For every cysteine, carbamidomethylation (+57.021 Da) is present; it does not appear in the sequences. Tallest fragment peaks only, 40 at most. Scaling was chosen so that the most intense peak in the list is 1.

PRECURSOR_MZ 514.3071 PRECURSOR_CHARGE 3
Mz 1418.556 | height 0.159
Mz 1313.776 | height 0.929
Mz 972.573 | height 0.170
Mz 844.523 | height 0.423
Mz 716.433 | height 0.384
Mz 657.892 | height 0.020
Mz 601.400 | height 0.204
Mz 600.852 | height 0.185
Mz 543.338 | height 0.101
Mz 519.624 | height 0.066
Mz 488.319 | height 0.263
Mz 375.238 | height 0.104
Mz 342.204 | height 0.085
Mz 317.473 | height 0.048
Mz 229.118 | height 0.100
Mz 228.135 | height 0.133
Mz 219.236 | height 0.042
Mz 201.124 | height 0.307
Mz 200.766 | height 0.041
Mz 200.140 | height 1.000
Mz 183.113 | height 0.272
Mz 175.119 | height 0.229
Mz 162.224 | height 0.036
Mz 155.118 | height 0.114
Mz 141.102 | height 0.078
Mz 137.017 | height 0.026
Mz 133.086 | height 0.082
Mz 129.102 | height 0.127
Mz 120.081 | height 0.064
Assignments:
m/z 175.119: y1
m/z 183.113: int LS-H2O
m/z 200.140: a2
m/z 201.124: int LS
m/z 228.135: b2
m/z 229.118: int LD
m/z 342.204: int ILD
m/z 375.238: y3
m/z 488.319: y4
m/z 543.338: y9++
m/z 600.852: y10++
m/z 601.400: y5
m/z 716.433: y6
m/z 844.523: y7
m/z 972.573: y8
m/z 1313.776: y11
Matches:
- NILDIQKDLLSLR (confidence 99%)
PTMs: none | Molecular formula: C68H121N19O21 | Precursor mass error: +0.7 ppm | Intensity explained: 84% | Backbone bonds with an ion: 10 of 12 | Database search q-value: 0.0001 | Order not fixed by the main ion series: N1-I2, S11-L12

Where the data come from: This one is from Plasmodium falciparum 3D7. Proteins were digested with trypsin. The mass spectrometer was Q Exactive.